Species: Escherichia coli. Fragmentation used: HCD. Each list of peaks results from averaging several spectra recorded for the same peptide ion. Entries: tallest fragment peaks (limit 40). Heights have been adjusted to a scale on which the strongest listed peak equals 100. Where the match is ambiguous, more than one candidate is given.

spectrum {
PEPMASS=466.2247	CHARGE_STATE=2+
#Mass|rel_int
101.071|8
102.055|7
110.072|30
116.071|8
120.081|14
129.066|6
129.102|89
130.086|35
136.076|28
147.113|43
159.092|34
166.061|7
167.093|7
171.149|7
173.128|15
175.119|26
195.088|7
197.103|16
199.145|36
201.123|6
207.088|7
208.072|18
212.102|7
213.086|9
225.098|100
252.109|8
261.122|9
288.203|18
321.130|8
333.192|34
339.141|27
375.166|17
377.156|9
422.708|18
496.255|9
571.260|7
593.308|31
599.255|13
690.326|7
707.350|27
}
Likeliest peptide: SHNPYWK (0.99)
Calculated mass: 930.4348 Da
Intensity explained: 74%
Backbone bonds with an ion: 6 of 6
Protein's organism: Escherichia coli
Order not shown by the fragments: none
Fragment assignments:
mz,ion
110.072,immonium H
129.102,y1-H2O
130.086,y1-NH3
136.076,immonium Y
147.113,y1
159.092,immonium W
197.103,a2
207.088,b2-H2O
212.102,internal NP
225.098,b2
252.109,internal HN
261.122,internal PY
321.130,b3-H2O
333.192,y2
339.141,b3
375.166,internal NPY
422.708,y6^2+
496.255,y3
571.260,a5
593.308,y4
599.255,b5
690.326,y5-NH3
707.350,y5